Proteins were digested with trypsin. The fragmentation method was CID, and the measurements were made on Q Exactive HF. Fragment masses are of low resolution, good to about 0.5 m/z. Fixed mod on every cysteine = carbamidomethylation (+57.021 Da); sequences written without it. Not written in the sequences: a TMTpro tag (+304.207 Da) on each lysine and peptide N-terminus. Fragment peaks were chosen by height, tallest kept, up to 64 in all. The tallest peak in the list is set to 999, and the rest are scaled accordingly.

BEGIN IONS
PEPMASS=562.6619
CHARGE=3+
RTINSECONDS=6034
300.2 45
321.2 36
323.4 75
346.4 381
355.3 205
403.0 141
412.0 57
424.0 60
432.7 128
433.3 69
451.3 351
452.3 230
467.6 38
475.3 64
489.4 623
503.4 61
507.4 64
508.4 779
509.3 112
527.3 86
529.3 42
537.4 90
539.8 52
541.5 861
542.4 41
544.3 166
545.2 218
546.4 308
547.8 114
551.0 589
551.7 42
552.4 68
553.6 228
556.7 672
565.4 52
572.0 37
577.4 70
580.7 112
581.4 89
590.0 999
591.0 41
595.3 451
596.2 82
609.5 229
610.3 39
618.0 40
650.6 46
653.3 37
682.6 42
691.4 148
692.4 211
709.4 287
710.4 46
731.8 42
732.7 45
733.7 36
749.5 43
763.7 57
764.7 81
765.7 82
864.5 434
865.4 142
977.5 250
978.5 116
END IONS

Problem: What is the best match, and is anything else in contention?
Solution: FLPSDINSGK 0.99

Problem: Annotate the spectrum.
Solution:
451.3,y1
508.4,y2
595.3,y3
709.4,y4
355.3,y4^2
412.0,y5^2
565.4,b2
749.5,b4
864.5,b5
432.7,b5^2
977.5,b6
489.4,b6^2
546.4,b7^2
590.0,b8^2
577.4,y3-H2O
691.4,y4-H2O
692.4,y4-NH3
537.4,a2 or b7-H2O^2
609.5,b9-H2O^2 or y9-NH3^2
556.7,precursor-H2O^3
509.3,y2 13C
596.2,y3 13C
710.4,y4 13C
865.4,b5 13C
978.5,b6 13C

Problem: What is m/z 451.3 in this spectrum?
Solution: The peak at m/z 451.3 is assigned to y1, which represents the last residue (K), charge 1+.